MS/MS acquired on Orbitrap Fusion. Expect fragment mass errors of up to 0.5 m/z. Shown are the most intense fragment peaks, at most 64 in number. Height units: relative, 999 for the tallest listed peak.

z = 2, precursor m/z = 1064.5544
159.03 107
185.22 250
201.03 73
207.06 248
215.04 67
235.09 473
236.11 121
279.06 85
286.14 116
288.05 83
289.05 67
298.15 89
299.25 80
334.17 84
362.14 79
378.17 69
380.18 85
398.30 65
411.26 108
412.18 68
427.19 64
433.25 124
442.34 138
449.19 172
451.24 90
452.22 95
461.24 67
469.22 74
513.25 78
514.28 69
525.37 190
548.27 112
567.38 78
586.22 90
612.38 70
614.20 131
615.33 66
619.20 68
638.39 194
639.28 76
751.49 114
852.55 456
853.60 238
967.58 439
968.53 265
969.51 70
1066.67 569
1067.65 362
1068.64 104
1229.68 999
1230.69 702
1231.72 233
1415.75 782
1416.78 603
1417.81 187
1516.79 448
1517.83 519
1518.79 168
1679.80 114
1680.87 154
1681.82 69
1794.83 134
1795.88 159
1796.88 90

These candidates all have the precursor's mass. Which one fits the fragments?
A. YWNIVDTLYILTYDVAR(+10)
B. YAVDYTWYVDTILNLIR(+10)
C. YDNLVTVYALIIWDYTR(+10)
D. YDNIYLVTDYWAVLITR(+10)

It's B: YAVDYTWYVDTILNLIR(+10).

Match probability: 99%
Fragment annotation:
* 1229.68 = y10
* 1415.75 = y11
* 1230.69 = y10 M+1
* 1416.78 = y11 M+1
* 1066.67 = y9
* 1517.83 = y12 M+1
* 235.09 = b2
* 852.55 = y7
* 1516.79 = y12
* 967.58 = y8
* 1067.65 = y9 M+1
* 968.53 = y8 M+1
* 185.22 = y1
* 207.06 = a2
* 853.60 = y7 M+1
* 638.39 = y5
* 525.37 = y4
* 449.19 = b4
* 1795.88 = y14 M+1
* 1794.83 = y14
* 1679.80 = y13
* 751.49 = y6
* 411.26 = y3
* 159.03 = imm(W)
* 298.15 = y2
* 334.17 = b3
* 639.28 = y5 M+1
* 612.38 = b5